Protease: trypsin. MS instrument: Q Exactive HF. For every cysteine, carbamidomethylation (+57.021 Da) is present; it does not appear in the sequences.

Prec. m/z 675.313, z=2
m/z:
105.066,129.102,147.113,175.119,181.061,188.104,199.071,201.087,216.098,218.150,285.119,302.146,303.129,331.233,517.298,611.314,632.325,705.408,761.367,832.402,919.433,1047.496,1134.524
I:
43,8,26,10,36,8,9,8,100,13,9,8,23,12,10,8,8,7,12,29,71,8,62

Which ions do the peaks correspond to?
y1 +K (147.113), y2 +A (218.150), y3 +L (331.233), y5 +AD (517.298), y6 +D (632.325), y7 +E (761.367), y8 +A (832.402), y9 +S (919.433), y10 +Q (1047.496), y11 +S (1134.524), b2 +SQ (216.098), b3 +S (303.129), y1-H2O (129.102), b2-NH3 (199.071), b3-H2O (285.119), a2 (188.104), int. AE (201.087)

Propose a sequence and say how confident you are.
* SQSQSAEDADLAK | 99%

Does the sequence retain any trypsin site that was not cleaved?
No, none.

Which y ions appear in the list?
y1, y2, y3, y5, y6, y7, y8, y9, y10 and y11.

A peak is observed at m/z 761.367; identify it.
m/z 761.367, ion y7, the last 7 residues (EDADLAK), charge 1+.